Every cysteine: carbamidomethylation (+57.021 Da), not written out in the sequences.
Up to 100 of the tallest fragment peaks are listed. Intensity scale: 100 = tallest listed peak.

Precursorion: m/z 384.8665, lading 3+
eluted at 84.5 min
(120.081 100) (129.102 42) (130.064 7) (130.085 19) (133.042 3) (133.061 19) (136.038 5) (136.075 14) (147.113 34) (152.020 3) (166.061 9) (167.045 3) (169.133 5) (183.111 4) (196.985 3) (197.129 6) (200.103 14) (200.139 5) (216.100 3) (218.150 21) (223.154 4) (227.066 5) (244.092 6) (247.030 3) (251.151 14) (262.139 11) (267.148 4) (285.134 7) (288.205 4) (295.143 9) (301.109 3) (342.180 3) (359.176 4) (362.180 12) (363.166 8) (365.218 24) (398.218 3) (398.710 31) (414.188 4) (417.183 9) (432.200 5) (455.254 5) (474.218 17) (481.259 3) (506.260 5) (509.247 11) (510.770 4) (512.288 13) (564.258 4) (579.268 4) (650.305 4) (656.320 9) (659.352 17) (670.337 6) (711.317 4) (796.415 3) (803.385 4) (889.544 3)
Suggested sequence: DQIHFFFAK
Confidence: confident, 99%
Formula: C57H77N13O13
Theoretical neutral mass: 1151.5764 Da
Explained intensity: 64%
Backbone bonds with an ion: 7 of 8
Precursor neutral mass: 1151.578 Da
Identified fragments: 147.113 y1, 218.150 y2, 365.218 y3, 183.111 y3++, 512.288 y4, 659.352 y5, 796.415 y6, 398.710 y6++, 455.254 y7++, 244.092 b2, 129.102 y1-H2O, 130.085 y1-NH3, 200.139 y2-H2O, 510.770 y8-NH3++, 227.066 b2-NH3, 216.100 a2, 223.154 int IH-CO, 251.151 int IH, 267.148 int FF-CO, 285.134 int HF, 295.143 int FF, 398.218 int IHF, 432.200 int HFF, 579.268 int HFFF, 120.081 imm(F)

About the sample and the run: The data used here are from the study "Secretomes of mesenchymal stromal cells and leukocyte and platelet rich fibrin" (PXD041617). The sample under study is from Homo sapiens. Sample conditions: material: L-PRF conditioned medium; extract: conditioned medium, 3 kDa ultrafiltration. The protease here was trypsin. The mass spectrometer used was LTQ Orbitrap Elite, with HCD as the fragmentation method.